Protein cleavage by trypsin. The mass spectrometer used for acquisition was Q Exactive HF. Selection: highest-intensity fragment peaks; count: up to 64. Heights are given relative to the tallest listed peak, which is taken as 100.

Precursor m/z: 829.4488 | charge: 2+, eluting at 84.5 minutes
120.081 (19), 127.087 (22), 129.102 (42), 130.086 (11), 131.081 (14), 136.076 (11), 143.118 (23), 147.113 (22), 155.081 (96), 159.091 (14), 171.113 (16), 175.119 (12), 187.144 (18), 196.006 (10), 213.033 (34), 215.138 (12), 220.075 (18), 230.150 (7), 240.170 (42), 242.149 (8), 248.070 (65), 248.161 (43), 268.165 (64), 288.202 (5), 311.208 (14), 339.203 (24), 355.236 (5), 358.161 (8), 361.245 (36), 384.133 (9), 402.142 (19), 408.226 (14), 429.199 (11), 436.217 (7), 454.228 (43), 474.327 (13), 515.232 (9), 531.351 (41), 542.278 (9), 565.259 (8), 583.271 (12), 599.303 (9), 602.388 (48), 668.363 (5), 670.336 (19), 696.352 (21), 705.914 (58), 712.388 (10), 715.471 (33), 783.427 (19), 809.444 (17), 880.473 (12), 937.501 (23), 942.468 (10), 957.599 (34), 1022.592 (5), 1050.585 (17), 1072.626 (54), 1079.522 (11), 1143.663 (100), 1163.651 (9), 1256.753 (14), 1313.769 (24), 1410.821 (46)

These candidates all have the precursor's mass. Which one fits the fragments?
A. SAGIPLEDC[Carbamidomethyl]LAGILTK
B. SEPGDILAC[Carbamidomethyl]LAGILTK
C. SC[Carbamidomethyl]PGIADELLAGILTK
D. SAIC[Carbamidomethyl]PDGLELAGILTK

Option C: SC[Carbamidomethyl]PGIADELLAGILTK.

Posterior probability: 0.99
Ions assigned: 127.087 [int. PG-28]; 129.102 [y1-18]; 130.086 [y1-17]; 143.118 [int. GI-28]; 147.113 [y1]; 155.081 [int. PG]; 171.113 [int. GI]; 187.144 [int. LT-28]; 215.138 [int. LT]; 220.075 [a2]; 230.150 [y2-18]; 242.149 [int. GIA]; 248.070 [b2]; 248.161 [y2]; 268.165 [int. PGI]; 339.203 [int. PGIA]; 355.236 [int. LLAG]; 358.161 [int. DEL]; 361.245 [y3]; 384.133 [b4-18]; 402.142 [b4]; 429.199 [int. IADE]; 454.228 [int. PGIAD]; 474.327 [y4]; 515.232 [b5]; 531.351 [y5]; 583.271 [int. PGIADE]; 602.388 [y6]; 705.914 [y14(2+)]; 715.471 [y7]; 957.599 [y9]; 1072.626 [y10]; 1143.663 [y11]; 1256.753 [y12]; 1313.769 [y13]; 1410.821 [y14]